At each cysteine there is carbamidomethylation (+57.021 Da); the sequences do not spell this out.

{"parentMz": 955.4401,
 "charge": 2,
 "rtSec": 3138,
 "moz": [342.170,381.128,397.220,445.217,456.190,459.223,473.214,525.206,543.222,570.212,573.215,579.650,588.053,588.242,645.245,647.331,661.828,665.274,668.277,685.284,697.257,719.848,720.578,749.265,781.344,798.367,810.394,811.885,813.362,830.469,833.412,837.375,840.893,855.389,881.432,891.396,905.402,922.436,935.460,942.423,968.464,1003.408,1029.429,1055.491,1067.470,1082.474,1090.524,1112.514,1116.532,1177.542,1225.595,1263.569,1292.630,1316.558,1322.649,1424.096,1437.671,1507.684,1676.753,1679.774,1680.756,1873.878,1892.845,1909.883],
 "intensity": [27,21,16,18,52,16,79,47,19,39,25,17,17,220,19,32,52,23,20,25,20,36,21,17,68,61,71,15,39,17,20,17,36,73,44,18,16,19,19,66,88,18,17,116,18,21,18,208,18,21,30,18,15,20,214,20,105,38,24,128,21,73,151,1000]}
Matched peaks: y6 at 647.331; y7 +Y at 810.394; y8 +A at 881.432; y9 +S at 968.464; y10 +S at 1055.491; y11 +G at 1112.514; y12 +I at 1225.595; y13 +P at 1322.649; y13++ at 661.828; y14 +D at 1437.671; y16++ +NA at 811.885; y17 +G at 1679.774; b5 at 473.214; b6 +D at 588.242; b7 +P at 685.284; b8 +I at 798.367; b9 +G at 855.389; b10 +S at 942.423; b13 +SAY at 1263.569; b17 at 1676.753; b5-NH3 at 456.190; b7-NH3 at 668.277; b8-NH3 at 781.344; b9-H2O at 837.375; b12-H2O at 1082.474; a5 at 445.217; precursor at 1909.883
Rank 1: MVGNADPIGSSAYNDALSK
Certainty: high, 99%
PTMs: none
Bonds covered: 12 of 18
Precursor neutral mass: 1908.866 Da
Residues the ladder does not order: M1-V2, N4-A5, N14-L17, S18-K19

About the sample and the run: Proteins were subjected to digestion with trypsin. Note that the instrument was timsTOF Pro.